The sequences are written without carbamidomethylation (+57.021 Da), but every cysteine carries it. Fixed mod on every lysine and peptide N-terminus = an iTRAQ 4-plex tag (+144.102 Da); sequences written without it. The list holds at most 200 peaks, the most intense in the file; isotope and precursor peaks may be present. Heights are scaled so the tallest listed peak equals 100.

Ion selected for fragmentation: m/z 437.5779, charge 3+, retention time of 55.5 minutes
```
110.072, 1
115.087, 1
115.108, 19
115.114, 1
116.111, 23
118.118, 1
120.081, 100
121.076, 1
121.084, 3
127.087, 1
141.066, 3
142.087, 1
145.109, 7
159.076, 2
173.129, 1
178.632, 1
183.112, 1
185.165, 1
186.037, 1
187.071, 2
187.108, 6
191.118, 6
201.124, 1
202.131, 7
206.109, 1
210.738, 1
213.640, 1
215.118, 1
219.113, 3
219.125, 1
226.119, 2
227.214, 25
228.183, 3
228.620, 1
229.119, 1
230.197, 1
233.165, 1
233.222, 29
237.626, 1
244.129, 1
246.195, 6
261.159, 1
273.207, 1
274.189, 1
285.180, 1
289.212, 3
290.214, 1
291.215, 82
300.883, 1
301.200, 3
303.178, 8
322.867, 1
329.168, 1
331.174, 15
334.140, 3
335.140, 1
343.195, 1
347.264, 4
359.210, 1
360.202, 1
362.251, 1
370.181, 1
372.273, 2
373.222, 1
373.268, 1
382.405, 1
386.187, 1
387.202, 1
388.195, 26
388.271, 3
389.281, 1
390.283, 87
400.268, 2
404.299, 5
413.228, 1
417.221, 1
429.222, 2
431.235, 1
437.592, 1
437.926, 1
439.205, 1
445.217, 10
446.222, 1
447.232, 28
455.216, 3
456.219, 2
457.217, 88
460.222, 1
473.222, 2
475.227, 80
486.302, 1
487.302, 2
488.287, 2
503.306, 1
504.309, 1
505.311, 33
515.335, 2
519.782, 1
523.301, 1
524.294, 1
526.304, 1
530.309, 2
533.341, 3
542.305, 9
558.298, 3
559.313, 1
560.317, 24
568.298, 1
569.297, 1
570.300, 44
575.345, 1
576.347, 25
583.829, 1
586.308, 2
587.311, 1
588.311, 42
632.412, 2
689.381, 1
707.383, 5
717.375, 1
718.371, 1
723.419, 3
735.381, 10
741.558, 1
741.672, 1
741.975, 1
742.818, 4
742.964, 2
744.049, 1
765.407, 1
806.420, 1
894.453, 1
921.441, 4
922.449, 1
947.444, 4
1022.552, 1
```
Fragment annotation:
mz,ion
115.11,tag reporter
115.11,tag reporter
116.11,tag reporter
120.08,immonium F
121.08,immonium F iso1
145.11,tag ion
159.08,internal-EG-CO
173.13,internal-SL-CO
183.11,internal-SL-H2O
187.07,internal-EG
191.12,internal-FA-CO
201.12,internal-SL
202.13,b1
219.11,internal-FA
233.17,internal-LF-CO
261.16,internal-LF
274.19,y1-NH3
291.22,y1
303.18,a2
331.17,b2
334.14,internal-FAD
335.14,internal-FAD iso1
360.20,a3
370.18,b3-H2O
372.27,y2-H2O
388.20,b3
390.28,y2
447.23,a4
457.22,b4-H2O
475.23,b4
487.30,y3-H2O
488.29,y3-NH3
505.31,y3
560.32,a5
570.30,b5-H2O
576.35,y4
588.31,b5
707.38,a6
717.38,b6-H2O
723.42,y5
735.38,b6
806.42,b7
921.44,b8
922.45,b8 iso1
Potential peptides:
1. GEGSLFADVK, probability 0.99
Modified residues: only the fixed ones | Molecular formula: C53[13C]6H95N13[15N]2O18 | Mass error: -0.2 ppm | Explained intensity: 81% | Bond coverage: 9 of 9 | Protein match: DNA-directed RNA polymerase subunit beta' (rpoC, Q5F5R6) | Position in protein: 524-533 | Species: Neisseria gonorrhoeae | Order taken from the database: none

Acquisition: Sample species: Neisseria gonorrhoeae. Cells grown 20 h on GC agar, lysed in urea/SDS with sonication, reduced, alkylated, acetone-precipitated, trypsin-digested, iTRAQ 4plex labelled and pooled; high-pH RP fractionation into 12 fractions; nano-LC C18 on Q Exactive. Sample details: material: cells; medium: GC agar; time: 20 h growth; extract: whole-cell lysate, tryptic peptides; itraq channels: reference strain ATCC 49226 (114) and three cephalosporin-resistant clinical isolates (115, 116, 117). Proteolytic enzyme: trypsin. The instrument used was Q Exactive.